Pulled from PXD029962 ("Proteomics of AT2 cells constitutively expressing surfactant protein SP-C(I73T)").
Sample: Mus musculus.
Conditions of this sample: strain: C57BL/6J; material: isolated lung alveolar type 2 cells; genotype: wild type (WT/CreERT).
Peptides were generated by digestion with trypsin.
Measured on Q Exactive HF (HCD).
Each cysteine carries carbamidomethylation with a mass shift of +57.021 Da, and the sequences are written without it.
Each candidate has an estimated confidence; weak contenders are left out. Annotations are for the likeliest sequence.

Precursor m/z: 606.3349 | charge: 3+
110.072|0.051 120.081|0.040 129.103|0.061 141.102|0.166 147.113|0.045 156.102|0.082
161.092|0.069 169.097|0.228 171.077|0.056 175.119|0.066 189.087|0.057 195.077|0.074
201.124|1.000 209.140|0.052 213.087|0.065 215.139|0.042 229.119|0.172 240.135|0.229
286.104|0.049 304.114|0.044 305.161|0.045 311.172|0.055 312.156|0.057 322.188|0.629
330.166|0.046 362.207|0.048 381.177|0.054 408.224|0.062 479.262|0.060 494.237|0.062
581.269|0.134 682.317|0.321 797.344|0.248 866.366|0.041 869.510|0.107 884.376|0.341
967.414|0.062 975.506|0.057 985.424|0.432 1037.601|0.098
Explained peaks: 147.11 (y1); 869.51 (y8); 1037.60 (y10); 129.10 (y1-H2O); 213.09 (b2-H2O); 381.18 (b4-H2O)
Ranking: {"ETAPAAPAAPAPAEKTPVK": "60%"}
Observed mass: 1815.983 Da